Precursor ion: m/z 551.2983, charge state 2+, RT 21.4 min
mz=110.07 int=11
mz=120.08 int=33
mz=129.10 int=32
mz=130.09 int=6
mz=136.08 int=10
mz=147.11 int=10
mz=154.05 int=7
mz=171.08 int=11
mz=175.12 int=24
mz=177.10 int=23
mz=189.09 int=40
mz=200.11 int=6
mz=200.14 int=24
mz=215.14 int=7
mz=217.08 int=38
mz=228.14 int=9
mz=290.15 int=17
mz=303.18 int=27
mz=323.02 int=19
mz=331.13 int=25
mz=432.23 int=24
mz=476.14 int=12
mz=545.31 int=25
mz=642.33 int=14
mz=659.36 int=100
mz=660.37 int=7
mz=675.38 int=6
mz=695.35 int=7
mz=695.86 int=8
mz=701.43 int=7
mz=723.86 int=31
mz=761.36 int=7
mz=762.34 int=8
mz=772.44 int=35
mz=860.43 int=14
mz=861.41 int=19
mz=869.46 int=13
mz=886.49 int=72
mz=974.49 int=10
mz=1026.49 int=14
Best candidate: ESLVQIEQR
Conf.: 95%
Alternatives: none close
Modifications: none
Molecular formula: C46H80N14O17
Theoretical neutral mass: 1100.5826 Da
Mass error: -0.5 ppm
Intensity explained: 26%
Cleavages seen: 6 of 8
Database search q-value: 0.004
From protein: Sodium channel protein para (para, P35500)
Organism: Drosophila melanogaster
Precursor neutral mass: 1100.582 Da
Peaks accounted for:
175.12 y1
189.09 a2
217.08 b2
303.18 y2
432.23 y3
545.31 y4
772.44 y6

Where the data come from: The biological source of the sample is Drosophila melanogaster. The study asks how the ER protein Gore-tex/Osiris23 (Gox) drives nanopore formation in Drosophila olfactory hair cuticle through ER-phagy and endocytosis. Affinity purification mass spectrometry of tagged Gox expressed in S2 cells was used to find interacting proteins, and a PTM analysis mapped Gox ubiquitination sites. Recorded for this sample: strain: Schneider 2 (S2) cells; material: cultured cells; medium: Sf-900II serum-free medium. Protease for the digest: trypsin.